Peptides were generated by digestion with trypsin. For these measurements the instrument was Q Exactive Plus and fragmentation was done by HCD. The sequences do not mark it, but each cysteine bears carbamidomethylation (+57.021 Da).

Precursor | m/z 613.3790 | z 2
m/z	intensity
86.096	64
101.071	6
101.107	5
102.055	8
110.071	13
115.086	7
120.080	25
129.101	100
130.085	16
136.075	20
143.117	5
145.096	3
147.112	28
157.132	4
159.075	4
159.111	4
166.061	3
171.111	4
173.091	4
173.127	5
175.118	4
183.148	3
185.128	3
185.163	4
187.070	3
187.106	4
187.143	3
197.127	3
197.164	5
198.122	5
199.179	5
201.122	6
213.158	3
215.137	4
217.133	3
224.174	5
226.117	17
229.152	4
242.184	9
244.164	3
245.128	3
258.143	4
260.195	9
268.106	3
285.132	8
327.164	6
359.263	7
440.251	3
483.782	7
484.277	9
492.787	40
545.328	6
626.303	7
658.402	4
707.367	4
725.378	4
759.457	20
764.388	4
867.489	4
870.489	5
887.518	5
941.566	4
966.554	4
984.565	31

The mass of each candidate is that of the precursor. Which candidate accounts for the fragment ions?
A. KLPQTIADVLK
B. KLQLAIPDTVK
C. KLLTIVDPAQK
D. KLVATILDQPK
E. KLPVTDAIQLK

Answer: A (KLPQTIADVLK). Matches (b and y ions) = 13 for A, 4 for B, 4 for C, 5 for D and 8 for E.

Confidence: confident
Marked peaks: 86.096 L/I immonium, 101.071 Q immonium, 101.107 a1, 129.101 y1-H2O, 130.085 y1-NH3, 147.112 y1, 157.132 internal IA-CO, 159.075 internal AD-CO, 185.128 internal IA, 185.163 internal VL-CO, 187.070 internal AD, 187.143 internal TI-CO, 197.127 internal TI-H2O, 198.122 internal PQ-CO, 213.158 internal VL, 215.137 internal TI, 224.174 b2-H2O, 226.117 internal PQ, 242.184 b2, 260.195 y2, 327.164 internal PQT, 359.263 y3, 440.251 internal LPQT, 483.782 b9(2+), 484.277 y9-NH3(2+), 492.787 y9(2+), 545.328 y5, 658.402 y6, 759.457 y7, 867.489 b8, 870.489 y8-NH3, 887.518 y8, 966.554 b9, 984.565 y9